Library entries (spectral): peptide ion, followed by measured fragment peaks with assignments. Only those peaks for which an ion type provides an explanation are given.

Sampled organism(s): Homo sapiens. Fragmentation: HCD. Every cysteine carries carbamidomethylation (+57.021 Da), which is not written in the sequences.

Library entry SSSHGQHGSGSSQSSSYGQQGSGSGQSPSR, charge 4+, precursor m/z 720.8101
101.072	26 imm Q
127.051	20 internal GS-H2O
136.076	71 imm Y
145.061	15 internal GS
175.120	12 y1+
186.088	37 internal GQ
349.151	10 internal YGQ
359.205	46 y3+
399.162	9 b4+
446.237	48 y4+
451.210	9 y10-H2O++
505.211	10 b11++
515.240	20 y11-H2O++
548.727	10 b12++
574.297	12 y5+
603.747	21 b13-H2O++
612.754	44 b13++
631.318	55 y6+
647.266	20 b14-H2O++
654.601	10 b20+++
656.271	35 b14++
673.614	19 b21+++
690.781	30 b15-H2O++
699.788	16 b15++
718.350	33 y7+
734.298	75 b16-H2O++
743.305	33 b16++
775.373	71 y8+
815.829	31 b17-H2O++
824.834	22 b17++
844.343	12 b18-H2O++
853.348	28 b18++
862.399	50 y9+
901.416	16 y10-H2O+
917.375	27 b19++
919.425	100 y10+
981.409	11 b20++
1030.458	11 y11-NH3+
1047.482	23 y11+
Match confidence: 99%